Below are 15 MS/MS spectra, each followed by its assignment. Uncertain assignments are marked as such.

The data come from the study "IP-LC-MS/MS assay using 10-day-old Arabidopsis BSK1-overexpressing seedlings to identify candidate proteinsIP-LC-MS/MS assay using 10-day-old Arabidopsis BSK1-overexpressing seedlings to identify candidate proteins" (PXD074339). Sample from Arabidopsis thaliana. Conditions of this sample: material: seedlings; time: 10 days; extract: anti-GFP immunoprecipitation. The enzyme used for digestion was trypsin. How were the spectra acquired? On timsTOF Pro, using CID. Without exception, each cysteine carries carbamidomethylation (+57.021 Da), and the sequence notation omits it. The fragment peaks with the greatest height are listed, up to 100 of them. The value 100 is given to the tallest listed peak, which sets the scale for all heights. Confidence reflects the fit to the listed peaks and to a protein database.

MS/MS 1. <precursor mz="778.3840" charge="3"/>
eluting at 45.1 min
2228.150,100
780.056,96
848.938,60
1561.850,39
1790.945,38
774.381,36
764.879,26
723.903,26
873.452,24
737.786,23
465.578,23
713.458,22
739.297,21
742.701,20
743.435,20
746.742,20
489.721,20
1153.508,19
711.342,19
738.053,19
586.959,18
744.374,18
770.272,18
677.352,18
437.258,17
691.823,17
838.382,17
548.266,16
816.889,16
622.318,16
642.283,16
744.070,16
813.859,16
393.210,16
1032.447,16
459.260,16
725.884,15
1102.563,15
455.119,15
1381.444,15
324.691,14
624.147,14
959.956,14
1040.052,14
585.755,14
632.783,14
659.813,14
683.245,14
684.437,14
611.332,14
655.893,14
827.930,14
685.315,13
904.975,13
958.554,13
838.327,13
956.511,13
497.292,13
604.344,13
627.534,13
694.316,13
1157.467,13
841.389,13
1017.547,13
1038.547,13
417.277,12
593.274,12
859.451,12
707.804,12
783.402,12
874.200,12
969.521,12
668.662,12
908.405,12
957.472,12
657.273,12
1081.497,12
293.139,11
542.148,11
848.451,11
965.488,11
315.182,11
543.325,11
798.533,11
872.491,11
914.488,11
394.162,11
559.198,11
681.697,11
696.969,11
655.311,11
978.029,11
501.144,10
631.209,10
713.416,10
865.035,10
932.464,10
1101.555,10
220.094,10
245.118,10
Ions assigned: none made
Top candidate: not identified

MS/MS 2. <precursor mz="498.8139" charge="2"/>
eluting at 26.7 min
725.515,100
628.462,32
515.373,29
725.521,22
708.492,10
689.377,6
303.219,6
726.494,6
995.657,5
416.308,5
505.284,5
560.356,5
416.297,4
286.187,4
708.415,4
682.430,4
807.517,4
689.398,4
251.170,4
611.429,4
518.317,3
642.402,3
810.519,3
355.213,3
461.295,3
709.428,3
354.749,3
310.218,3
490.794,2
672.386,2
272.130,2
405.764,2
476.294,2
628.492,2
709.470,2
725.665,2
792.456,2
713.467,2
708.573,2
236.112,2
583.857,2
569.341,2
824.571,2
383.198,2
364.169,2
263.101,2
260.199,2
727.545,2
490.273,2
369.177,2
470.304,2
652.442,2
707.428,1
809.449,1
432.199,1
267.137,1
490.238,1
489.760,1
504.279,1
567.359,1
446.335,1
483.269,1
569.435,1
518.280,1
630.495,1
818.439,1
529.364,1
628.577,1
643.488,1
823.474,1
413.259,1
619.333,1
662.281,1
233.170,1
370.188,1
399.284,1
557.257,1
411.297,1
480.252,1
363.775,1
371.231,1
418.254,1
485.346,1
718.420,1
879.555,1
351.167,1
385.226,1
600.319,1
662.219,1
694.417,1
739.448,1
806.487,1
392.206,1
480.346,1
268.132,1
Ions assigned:
| m/z | ion |
|---|---|
| 303.22 | y2 |
| 416.30 | y3 |
| 515.37 | y4 |
| 628.46 | y5 |
| 725.52 | y6 |
| 824.57 | y7 |
| 470.30 | y8^2 |
| 369.18 | b4 |
| 694.42 | b7 |
| 286.19 | y2-17 |
| 611.43 | y5-17 |
| 354.75 | y6-17^2 |
| 461.30 | y8-18^2 |
| 351.17 | b4-18 |
Top candidate: GDVPLVIKR (very likely, 95%)
Backbone bonds with an ion: 7 of 8

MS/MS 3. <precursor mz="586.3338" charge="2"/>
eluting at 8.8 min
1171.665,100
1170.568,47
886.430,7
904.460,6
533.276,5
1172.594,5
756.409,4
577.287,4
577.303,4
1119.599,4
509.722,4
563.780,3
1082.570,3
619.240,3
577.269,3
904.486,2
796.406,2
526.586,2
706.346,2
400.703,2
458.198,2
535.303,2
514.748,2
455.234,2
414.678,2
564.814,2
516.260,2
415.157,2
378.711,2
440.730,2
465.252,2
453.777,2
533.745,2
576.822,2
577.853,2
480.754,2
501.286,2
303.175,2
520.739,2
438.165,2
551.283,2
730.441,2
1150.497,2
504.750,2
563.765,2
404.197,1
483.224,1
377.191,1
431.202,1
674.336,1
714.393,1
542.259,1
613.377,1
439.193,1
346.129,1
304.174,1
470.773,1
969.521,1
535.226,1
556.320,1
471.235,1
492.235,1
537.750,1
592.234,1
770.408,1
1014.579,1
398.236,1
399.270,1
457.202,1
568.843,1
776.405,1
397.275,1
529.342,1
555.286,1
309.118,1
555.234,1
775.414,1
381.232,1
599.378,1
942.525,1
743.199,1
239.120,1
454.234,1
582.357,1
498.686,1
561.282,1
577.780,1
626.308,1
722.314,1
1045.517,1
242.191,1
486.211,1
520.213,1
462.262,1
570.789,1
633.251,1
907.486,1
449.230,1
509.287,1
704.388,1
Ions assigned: none made
Top candidate: not identified

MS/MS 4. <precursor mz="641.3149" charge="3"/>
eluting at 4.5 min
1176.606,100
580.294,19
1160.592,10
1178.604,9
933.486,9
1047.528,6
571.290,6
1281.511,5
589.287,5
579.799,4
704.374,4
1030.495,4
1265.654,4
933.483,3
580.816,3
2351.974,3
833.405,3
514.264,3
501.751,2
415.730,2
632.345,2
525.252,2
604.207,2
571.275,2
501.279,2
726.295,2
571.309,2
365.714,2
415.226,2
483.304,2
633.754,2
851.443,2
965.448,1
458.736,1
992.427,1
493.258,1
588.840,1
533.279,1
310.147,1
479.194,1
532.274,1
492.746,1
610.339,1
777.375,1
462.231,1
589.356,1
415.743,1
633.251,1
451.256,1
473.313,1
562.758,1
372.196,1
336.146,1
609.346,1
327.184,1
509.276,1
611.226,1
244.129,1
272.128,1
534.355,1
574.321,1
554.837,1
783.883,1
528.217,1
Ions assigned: none made
Top candidate: no reliable match

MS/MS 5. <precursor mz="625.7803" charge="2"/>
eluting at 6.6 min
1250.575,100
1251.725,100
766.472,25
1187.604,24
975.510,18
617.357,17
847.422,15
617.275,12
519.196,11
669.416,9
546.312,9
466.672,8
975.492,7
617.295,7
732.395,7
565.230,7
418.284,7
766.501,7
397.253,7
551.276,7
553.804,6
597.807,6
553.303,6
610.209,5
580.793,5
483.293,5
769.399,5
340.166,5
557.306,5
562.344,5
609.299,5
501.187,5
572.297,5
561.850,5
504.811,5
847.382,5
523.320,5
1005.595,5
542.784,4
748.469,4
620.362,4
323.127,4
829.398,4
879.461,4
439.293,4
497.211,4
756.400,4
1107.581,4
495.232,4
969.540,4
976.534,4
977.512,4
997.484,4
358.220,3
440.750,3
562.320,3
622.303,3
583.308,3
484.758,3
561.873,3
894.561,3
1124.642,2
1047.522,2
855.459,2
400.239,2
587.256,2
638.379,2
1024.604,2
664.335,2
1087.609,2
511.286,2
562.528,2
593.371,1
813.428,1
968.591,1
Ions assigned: none made
Top candidate: no peptide assigned

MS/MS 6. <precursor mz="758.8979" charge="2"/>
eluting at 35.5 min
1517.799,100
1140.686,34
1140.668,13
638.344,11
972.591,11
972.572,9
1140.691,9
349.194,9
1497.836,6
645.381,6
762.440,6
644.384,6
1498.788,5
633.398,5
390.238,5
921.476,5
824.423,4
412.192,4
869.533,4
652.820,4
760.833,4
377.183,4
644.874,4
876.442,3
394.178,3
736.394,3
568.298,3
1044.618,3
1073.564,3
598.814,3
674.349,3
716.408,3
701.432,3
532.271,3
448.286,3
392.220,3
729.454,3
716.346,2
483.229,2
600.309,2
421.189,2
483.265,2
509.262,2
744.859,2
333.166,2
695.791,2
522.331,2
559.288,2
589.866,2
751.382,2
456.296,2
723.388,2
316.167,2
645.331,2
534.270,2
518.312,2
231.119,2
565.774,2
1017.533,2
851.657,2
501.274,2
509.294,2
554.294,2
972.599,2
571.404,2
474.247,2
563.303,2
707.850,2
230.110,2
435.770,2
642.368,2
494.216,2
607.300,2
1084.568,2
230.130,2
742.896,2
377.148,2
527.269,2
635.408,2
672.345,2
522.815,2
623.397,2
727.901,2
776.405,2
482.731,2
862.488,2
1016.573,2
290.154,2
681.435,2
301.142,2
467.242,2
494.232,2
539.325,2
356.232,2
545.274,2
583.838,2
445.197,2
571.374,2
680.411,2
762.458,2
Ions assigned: none made
Top candidate: unknown

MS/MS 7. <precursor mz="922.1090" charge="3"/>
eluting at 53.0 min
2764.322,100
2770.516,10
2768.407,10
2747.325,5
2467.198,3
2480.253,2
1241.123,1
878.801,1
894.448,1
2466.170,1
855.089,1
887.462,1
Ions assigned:
| m/z | ion |
|---|---|
| 2466.17 | y22 |
| 2764.32 | prec |
Top candidate: LANPTFGDLNHLISATM(+15.99)SGVTCCLR (toss-up, 40%)

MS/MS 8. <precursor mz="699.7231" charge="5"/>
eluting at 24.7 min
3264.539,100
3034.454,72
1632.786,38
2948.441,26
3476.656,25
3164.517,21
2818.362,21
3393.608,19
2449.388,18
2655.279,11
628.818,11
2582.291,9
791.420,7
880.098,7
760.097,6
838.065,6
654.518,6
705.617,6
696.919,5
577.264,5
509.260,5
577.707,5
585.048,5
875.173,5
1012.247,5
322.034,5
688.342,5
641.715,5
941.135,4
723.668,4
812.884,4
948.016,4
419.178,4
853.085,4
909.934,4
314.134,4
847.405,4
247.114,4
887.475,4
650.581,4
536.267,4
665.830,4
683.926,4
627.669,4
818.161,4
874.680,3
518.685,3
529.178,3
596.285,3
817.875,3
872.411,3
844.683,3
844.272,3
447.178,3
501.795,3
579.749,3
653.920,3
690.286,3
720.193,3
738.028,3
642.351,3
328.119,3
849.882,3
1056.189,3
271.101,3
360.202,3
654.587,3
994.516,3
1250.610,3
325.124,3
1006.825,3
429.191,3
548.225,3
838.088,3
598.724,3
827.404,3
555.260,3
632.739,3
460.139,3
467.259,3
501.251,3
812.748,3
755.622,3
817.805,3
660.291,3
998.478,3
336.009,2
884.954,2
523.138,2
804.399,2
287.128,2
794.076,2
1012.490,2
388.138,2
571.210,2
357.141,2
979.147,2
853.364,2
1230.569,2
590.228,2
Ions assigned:
| m/z | ion |
|---|---|
| 509.26 | y5 |
| 596.29 | y6 |
| 2655.28 | y27 |
| 2818.36 | y28 |
| 3034.45 | y30 |
| 3264.54 | y32 |
| 1632.79 | y32^2 |
| 3393.61 | y33 |
| 548.23 | b5 |
| 314.13 | b3-18 |
| 447.18 | int(ETES) |
Top candidate: TETESEYGSGGGGRTEVEYGRRPESGLGSGYGGR (toss-up, 45%)

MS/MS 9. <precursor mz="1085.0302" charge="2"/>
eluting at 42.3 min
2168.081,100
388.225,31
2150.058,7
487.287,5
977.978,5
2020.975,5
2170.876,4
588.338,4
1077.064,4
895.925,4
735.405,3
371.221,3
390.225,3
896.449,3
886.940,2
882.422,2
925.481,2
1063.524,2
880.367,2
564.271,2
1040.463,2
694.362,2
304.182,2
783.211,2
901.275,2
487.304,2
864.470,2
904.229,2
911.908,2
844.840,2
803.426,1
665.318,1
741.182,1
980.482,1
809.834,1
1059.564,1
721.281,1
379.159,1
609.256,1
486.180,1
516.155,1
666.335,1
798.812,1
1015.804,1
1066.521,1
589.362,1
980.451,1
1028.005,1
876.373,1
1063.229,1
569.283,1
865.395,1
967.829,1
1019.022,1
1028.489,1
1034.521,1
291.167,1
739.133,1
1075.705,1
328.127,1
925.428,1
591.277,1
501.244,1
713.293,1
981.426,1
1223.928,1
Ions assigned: none made
Top candidate: none found

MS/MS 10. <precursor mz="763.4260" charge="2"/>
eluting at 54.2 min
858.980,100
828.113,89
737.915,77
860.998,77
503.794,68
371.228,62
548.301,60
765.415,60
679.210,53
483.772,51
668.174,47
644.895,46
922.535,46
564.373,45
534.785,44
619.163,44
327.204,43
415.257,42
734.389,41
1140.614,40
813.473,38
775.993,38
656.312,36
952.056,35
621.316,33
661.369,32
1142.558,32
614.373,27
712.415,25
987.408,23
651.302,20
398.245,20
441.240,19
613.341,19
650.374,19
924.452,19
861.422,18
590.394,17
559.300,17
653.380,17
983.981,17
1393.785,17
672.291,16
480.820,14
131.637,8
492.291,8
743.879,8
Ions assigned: none made
Top candidate: unidentified

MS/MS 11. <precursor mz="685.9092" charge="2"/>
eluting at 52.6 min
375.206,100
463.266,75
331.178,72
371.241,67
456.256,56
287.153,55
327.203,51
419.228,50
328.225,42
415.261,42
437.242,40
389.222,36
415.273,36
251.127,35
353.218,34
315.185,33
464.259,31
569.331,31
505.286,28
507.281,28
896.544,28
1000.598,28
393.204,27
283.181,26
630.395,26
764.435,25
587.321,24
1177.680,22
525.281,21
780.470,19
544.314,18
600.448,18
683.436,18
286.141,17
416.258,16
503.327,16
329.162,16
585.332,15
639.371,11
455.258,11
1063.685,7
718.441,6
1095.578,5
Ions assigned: none made
Top candidate: unassigned

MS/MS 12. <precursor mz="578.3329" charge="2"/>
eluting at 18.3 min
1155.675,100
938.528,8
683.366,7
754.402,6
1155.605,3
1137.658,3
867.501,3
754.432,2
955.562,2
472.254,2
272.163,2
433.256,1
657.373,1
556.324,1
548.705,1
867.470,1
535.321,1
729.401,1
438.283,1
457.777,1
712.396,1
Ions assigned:
| m/z | ion |
|---|---|
| 955.56 | y9 |
| 272.16 | b3 |
| 683.37 | y6-17 |
| 754.40 | y7-17 |
| 867.47 | y8-17 |
| 938.53 | y9-17 |
Top candidate: SLALAGRNPTR (toss-up, 60%)

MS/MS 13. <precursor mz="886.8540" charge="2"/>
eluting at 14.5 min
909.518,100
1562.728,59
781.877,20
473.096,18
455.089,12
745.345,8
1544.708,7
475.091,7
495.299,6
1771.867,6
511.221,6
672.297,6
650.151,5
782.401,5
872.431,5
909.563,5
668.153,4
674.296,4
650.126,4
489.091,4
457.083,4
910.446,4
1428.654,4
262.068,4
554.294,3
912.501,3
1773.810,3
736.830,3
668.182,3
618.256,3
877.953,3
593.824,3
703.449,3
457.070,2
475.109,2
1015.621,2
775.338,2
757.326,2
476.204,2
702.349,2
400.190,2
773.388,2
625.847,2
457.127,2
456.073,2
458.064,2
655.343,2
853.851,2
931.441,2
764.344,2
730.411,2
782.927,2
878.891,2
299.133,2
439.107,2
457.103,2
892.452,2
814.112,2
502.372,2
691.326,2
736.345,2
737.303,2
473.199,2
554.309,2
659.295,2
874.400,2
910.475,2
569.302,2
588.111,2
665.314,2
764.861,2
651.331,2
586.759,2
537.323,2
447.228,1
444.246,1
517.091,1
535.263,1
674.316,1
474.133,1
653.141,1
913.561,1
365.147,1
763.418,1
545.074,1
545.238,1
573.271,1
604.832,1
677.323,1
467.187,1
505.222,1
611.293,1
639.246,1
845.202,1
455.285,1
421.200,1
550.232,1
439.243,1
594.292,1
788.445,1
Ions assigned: none made
Top candidate: no confident match

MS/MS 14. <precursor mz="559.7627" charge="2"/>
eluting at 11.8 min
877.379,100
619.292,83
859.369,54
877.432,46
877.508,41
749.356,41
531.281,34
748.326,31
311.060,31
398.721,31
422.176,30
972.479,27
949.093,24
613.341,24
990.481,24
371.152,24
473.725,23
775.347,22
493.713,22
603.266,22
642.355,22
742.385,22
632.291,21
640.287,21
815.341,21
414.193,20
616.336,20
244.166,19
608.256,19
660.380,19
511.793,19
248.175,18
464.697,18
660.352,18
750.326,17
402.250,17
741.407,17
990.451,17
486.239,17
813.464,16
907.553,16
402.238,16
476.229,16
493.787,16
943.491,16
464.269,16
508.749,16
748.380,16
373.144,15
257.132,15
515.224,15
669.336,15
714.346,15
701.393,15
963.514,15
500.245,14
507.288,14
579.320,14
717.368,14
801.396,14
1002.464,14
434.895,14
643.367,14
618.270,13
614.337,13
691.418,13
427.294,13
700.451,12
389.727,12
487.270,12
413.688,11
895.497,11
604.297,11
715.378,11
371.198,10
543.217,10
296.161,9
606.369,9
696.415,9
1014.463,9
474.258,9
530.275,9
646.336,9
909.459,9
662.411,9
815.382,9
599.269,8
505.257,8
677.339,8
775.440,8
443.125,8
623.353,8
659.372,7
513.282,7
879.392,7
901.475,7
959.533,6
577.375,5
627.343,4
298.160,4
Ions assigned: none made
Top candidate: not identified

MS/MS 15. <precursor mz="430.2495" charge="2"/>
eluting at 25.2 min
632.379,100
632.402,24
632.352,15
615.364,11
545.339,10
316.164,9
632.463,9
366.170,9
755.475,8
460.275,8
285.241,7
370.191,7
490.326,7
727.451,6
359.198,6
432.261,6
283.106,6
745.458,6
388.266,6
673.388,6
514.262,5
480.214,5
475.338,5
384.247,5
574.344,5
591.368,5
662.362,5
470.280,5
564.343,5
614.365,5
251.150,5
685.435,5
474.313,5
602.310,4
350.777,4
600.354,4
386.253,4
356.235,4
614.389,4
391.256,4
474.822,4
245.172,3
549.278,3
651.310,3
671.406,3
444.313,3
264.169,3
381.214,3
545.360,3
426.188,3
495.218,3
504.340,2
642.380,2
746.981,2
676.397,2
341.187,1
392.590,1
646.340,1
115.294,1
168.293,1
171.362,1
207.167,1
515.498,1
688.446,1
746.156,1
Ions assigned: none made
Top candidate: no reliable match